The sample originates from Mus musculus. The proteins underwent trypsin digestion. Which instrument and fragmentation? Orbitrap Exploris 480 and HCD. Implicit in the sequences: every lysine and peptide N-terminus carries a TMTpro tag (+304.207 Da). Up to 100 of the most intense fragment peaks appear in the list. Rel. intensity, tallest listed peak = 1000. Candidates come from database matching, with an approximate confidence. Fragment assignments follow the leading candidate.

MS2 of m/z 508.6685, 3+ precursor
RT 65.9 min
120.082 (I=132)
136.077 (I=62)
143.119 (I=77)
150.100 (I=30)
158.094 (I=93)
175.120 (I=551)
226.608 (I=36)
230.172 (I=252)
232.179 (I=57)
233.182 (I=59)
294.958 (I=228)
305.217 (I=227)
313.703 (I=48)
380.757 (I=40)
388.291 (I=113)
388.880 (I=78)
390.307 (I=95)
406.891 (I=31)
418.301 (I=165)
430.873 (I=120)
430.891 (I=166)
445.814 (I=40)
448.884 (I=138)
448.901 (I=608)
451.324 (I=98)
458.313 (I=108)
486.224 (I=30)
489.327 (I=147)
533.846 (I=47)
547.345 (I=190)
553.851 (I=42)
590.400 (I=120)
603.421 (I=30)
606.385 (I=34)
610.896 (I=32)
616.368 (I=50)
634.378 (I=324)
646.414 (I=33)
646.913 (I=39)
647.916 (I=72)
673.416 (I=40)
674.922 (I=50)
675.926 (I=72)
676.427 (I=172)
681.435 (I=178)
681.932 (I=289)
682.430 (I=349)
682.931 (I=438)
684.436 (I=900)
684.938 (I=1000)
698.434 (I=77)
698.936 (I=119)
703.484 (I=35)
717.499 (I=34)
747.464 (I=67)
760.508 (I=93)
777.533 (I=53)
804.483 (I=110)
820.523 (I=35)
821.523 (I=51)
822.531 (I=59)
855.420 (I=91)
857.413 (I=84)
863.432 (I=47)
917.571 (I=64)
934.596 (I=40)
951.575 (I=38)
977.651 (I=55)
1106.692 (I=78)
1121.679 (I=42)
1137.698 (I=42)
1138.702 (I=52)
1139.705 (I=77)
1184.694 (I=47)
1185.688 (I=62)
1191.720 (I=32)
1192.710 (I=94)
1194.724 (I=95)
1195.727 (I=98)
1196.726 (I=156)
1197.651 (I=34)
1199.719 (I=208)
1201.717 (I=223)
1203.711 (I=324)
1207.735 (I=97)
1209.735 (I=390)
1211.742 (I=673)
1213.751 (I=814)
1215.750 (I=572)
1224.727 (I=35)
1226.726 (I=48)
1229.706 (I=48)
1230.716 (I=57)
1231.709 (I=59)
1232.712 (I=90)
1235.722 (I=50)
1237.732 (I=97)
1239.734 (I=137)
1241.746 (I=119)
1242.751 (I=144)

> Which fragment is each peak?
175.120 (y1); 777.533 (y4); 445.814 (y5 2+); 977.651 (y6); 489.327 (y6 2+); 1106.692 (y7); 553.851 (y7 2+); 418.301 (b1); 547.345 (b2); 634.378 (b3); 747.464 (b4); 804.483 (b5); 917.571 (b6); 158.094 (y1-NH3); 590.400 (y2-NH3); 703.484 (y3-NH3); 760.508 (y4-NH3); 380.757 (y4-NH3 2+); 616.368 (b3-H2O); 390.307 (a1); 606.385 (a3); 305.217 (tag ion)

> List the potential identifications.
IESIGLKR [confident, 99%]

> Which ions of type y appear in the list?
y1, y4, y5, y6 and y7.